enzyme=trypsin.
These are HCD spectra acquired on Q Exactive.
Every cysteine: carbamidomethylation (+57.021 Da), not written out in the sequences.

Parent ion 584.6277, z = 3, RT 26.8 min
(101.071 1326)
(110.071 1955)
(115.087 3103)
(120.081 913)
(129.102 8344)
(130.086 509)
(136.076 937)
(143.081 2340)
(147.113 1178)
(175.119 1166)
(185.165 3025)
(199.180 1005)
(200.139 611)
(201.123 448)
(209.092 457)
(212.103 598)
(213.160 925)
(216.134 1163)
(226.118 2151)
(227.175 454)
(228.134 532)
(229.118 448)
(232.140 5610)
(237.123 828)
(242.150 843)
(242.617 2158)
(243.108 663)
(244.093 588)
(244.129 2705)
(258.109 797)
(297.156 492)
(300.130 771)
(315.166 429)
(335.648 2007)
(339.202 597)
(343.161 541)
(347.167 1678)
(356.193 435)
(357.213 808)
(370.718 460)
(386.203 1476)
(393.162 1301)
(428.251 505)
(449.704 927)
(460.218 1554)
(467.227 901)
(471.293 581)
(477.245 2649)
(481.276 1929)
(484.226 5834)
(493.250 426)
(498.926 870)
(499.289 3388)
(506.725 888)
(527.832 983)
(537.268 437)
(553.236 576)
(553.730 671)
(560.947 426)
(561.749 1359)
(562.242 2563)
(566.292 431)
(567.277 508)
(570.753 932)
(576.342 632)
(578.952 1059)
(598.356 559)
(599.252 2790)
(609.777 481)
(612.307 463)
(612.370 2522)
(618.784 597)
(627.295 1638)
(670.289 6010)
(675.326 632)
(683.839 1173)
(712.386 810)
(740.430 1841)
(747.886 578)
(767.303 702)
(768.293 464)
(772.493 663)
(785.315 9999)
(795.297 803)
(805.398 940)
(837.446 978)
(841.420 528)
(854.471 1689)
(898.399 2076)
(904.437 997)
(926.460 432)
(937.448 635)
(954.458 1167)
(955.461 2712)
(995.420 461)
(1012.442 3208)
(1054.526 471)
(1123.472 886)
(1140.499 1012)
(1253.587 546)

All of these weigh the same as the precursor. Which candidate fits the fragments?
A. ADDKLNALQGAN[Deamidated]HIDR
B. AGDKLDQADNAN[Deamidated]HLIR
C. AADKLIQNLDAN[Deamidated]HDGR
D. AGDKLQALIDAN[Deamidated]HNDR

C, that is, AADKLIQNLDAN[Deamidated]HDGR.

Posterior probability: 99%
Matched peaks:
immonium Q: 101.071
immonium H: 110.071
a2: 115.087
b2: 143.081
y1: 175.119
int LI-CO: 199.180
int NL-CO: 200.139
int LD-CO: 201.123
int DK-CO: 216.134
int LI: 227.175
int NL: 228.134
int LD: 229.118
y2: 232.140
int IQ: 242.150
y4(2+): 242.617
int QN: 243.108
int DK: 244.129
b3: 258.109
y5(2+): 300.130
int ADK: 315.166
y6(2+): 335.648
int NLD: 343.161
y3: 347.167
int IQN: 356.193
int DKL: 357.213
b7(2+): 370.718
b4: 386.203
y7(2+): 393.162
int ADKL: 428.251
y8(2+): 449.704
a5: 471.293
b5-H2O: 481.276
y4: 484.226
y13(3+): 498.926
b5: 499.289
y9(2+): 506.725
y14(3+): 537.268
y15(3+): 560.947
y10-H2O(2+): 561.749
y10-NH3(2+): 562.242
y10(2+): 570.753
precursor-NH3(3+): 578.952
y5: 599.252
b6: 612.370
y11-NH3(2+): 618.784
y11(2+): 627.295
y6: 670.289
y12-NH3(2+): 675.326
y12(2+): 683.839
b7: 740.430
y13(2+): 747.886
y7-H2O: 767.303
y7-NH3: 768.293
y7: 785.315
y14(2+): 805.398
b8-NH3: 837.446
b8: 854.471
y8: 898.399
y9-NH3: 995.420
y9: 1012.442
y10-NH3: 1123.472
y10: 1140.499
y11: 1253.587